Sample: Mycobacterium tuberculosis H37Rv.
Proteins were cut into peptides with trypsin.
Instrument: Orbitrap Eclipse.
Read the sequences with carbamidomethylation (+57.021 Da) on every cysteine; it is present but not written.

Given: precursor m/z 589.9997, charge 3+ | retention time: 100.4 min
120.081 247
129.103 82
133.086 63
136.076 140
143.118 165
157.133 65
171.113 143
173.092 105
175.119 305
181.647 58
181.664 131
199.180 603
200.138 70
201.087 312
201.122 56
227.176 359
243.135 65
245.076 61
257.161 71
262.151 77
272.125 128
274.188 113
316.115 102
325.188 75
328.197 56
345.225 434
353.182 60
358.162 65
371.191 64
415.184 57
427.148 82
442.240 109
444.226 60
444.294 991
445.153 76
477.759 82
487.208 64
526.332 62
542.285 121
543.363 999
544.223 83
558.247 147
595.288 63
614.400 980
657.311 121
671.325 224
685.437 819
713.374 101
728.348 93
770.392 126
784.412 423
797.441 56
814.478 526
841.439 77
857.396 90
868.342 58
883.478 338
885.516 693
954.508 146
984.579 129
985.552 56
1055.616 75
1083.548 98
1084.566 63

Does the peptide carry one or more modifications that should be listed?
Negative.

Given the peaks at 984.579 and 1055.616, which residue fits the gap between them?
For a gap of 71.037, the match is alanine (A), with residue mass 71.037.

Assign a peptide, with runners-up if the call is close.
LIIEDEAVAEAAVVAVR
Estimated confidence: 0.99

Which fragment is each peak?
143.118: internal-AV-CO, 171.113: internal-AV, 173.092: internal-EA-CO, 175.119: y1, 199.180: a2, 201.087: internal-EA, 227.176: b2, 243.135: internal-IE, 245.076: internal-ED, 257.161: y2-NH3, 272.125: internal-AEA, 274.188: y2, 316.115: internal-DEA, 328.197: y3-NH3, 345.225: y3, 358.162: internal-IED, 371.191: internal-EAVA, 415.184: internal-DEAV, 444.294: y4, 487.208: internal-IEDE, 526.332: y5-NH3, 543.363: y5, 614.400: y6, 685.437: y7, 713.374: b6, 784.412: b7, 814.478: y8, 883.478: b8, 885.516: y9, 954.508: b9, 984.579: y10, 1055.616: y11, 1083.548: b10

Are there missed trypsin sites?
None were missed.

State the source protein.
p-hydroxybenzoic acid--AMP ligase FadD22 (fadD22, P9WQ61), residues 406 to 422.

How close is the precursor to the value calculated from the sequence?
With a calculated m/z of 589.9999, the error comes to -0.3 ppm.

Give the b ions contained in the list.
b2, b6, b7, b8, b9 and b10.